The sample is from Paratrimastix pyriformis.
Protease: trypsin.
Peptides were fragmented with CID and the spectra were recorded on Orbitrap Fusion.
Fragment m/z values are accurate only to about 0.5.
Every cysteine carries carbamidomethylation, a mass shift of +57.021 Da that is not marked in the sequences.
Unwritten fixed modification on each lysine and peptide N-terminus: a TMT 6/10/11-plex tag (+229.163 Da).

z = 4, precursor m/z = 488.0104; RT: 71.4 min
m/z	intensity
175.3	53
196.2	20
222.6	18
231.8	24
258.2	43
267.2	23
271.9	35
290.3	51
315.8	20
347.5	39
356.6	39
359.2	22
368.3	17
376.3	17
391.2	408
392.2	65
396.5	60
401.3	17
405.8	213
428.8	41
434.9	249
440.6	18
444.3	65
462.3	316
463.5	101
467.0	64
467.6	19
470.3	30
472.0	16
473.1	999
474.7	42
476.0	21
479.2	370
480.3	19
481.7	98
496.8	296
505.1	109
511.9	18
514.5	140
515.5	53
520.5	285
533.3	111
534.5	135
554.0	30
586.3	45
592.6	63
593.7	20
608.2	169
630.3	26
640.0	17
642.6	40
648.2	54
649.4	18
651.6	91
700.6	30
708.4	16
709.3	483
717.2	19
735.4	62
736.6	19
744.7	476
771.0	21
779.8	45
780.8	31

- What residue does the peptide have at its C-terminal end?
  It is arginine (R).

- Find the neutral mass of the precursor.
  Computed: 1948.012 Da. Method: (m/z − 1.00728) × 4.

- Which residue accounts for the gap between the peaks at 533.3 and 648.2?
  Gap of 114.9 observed, consistent with residue mass 115.0 for aspartate (D).

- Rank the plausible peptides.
  1) RREPWLFSDAATDR	firm, 99%

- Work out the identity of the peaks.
  175.3 y1, 290.3 y2, 391.2 y3, 392.2 y3 13C, 405.8 b7^3, 434.9 b8^3, 444.3 y4-18, 462.3 y4, 473.1 b9^3, 496.8 b10^3, 520.5 b11^3, 533.3 y5, 534.5 b6^2, 608.2 b7^2, 648.2 y6, 649.4 y6 13C, 651.6 b8^2, 709.3 b9^2, 735.4 y7, 736.6 y7 13C, 744.7 b10^2